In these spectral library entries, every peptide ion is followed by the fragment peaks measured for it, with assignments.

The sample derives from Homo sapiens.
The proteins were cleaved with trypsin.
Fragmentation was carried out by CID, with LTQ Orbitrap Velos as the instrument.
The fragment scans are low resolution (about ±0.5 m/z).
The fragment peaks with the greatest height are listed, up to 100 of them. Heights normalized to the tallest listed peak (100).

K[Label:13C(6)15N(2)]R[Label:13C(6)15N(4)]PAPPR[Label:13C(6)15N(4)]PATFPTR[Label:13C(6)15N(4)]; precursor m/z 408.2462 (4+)
120.09 8 imm F
185.14 7 y1
192.09 16
213.10 6
270.81 9
275.41 6
280.14 6
284.26 7
285.27 12
286.26 9
321.29 8
322.31 6
323.31 12
328.49 5
342.22 5
346.50 5
351.47 7
352.29 7
355.48 7
356.43 6
357.36 10
359.24 5
361.51 13
364.29 7
365.27 12
366.51 6
367.40 9
369.40 8
372.53 13
373.31 11
375.43 8
376.36 15
377.36 8
378.28 7
379.33 8
381.36 11
382.17 35
383.26 100 y3
384.28 11 y3+i
429.25 5
443.37 8
452.26 7
453.31 16 b4-H2O
455.40 6
470.33 7
471.24 6
472.22 5
478.06 5
483.45 8 y8²⁺
486.41 8
488.34 8
489.32 7
490.47 7
491.40 14
492.24 8
497.35 9
498.34 8
499.16 8
500.29 8
502.10 7
503.29 5
505.40 8
509.57 5
510.58 7
515.12 5
519.77 22
527.52 9
528.53 6
529.44 8
530.29 9 y4
531.57 51 y9²⁺
532.50 74
533.45 24
534.75 8
537.17 6
539.47 7
540.52 7
541.59 100
542.30 50
544.87 6
546.02 5
546.98 5
550.64 24
551.36 15
552.60 5
554.00 9
555.02 15
557.22 10
567.34 11
569.37 5
580.45 21 y10²⁺
587.24 5
588.24 7
601.14 7
602.24 8
614.52 10
615.41 34 b11-H2O²⁺ or y11²⁺
616.42 9
624.54 10 b11²⁺
634.39 6
Reliability: confident, 99%

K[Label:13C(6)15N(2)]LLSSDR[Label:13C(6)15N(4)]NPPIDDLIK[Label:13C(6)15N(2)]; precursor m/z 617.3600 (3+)
251.17 5
381.33 7 y3
457.47 5
466.89 7
476.22 8
484.30 6
496.24 12 y4
497.25 4 y4+i
503.96 5
506.25 9 b9-H2O²⁺
532.72 9
538.07 5
539.10 5
540.22 4
554.15 8
559.52 6
562.55 4
564.26 5
566.47 5
567.59 5
568.89 4
570.45 8
573.32 6
575.53 4
582.22 10
583.05 6
585.49 7
586.24 4
587.27 7
590.51 10
591.43 5
634.49 4
646.39 5
651.35 10
652.47 6
654.35 4
657.46 4 y11²⁺
667.41 4
669.73 9
677.70 7
678.52 6
682.59 6
683.42 5
686.43 5
693.43 9
699.61 4
700.66 5
708.44 4
712.29 4
717.73 5
719.39 4
723.58 5
725.52 5
726.45 8
735.22 14 b13²⁺ or y13-H2O²⁺
735.97 16
736.88 4
741.65 5
742.40 6
743.52 5
744.49 35 y13²⁺
745.47 13
746.51 11
747.47 5
748.56 5
749.38 5
750.30 4
765.74 4
766.72 5
767.36 8
777.52 6
778.66 6
779.62 5
780.40 10
782.72 8
785.44 5
787.65 4
791.74 18 b14²⁺ or y14-H2O²⁺
792.58 9
800.99 100 y14²⁺
801.97 21
810.57 7
816.39 13
818.46 5 b7
819.46 5
821.49 5 y7
835.45 5
836.47 5
842.06 5
848.48 13 b15²⁺ or y15-H2O²⁺
849.51 5
851.19 4
857.20 38 y15²⁺
858.04 40
858.89 6
893.39 7
918.48 7 y8
982.34 8
992.40 9
1333.53 5
Reliability: confident, 99%

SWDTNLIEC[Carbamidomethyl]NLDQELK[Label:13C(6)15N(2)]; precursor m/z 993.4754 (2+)
389.24 3
457.32 3
508.27 3 y4-NH3
513.17 3
525.32 8 y4
541.15 3
569.24 3
570.36 3
586.23 3 b5-H2O
587.24 6 b5-NH3
604.18 3 b5
630.30 3
640.28 11 y5
641.40 4 y5+i
654.34 4
664.31 3
672.30 5
674.44 3
681.34 5
682.30 7
683.19 4
699.27 22 b6-H2O
700.30 14
701.32 5
717.29 10 b6
718.39 5 b6+i
753.37 10 y6
754.45 4 y6+i
785.49 5
786.26 3
795.40 5
796.42 3
812.39 7 b7-H2O
813.40 10 b7-NH3
814.40 5 b7-NH3+i
830.49 9 b7
857.61 4
867.34 15 y7
868.36 7 y7+i
915.47 4
925.39 3
940.10 3
941.32 4
942.36 7 b8-NH3
947.44 3
959.49 7 b8
960.32 4 b8+i
962.42 3
1010.34 11 y8-NH3
1011.35 6 y8-NH3+i
1012.24 3
1023.33 3
1027.32 40 y8
1028.41 20 y8+i
1029.45 4
1084.40 4
1123.12 3
1138.37 14 y9-H2O
1139.42 13
1150.64 4
1156.39 100 y9
1157.42 78 y9+i
1158.42 18
1172.05 3
1202.49 3
1203.69 9
1208.67 3
1209.66 3
1215.54 3 b10-H2O
1243.32 3
1246.30 3
1251.83 3
1252.53 8 y10-NH3
1268.85 3
1269.54 53 y10
1270.54 41 y10+i
1271.54 15
1329.53 3 b11-NH3
1346.38 6
1347.55 3
1382.63 11 y11
1383.56 8 y11+i
1384.66 3
1427.86 4
1444.56 3 b12-NH3
1461.53 5 b12
1462.61 4 b12+i
1496.64 8 y12
1497.62 6 y12+i
1589.44 3
1590.63 3
1598.75 3
1712.65 4
1713.80 5
1719.63 3
1814.97 3
1815.87 3
1831.73 4 b15
1832.70 4 b15+i
1833.68 7
Reliability: confident, 99%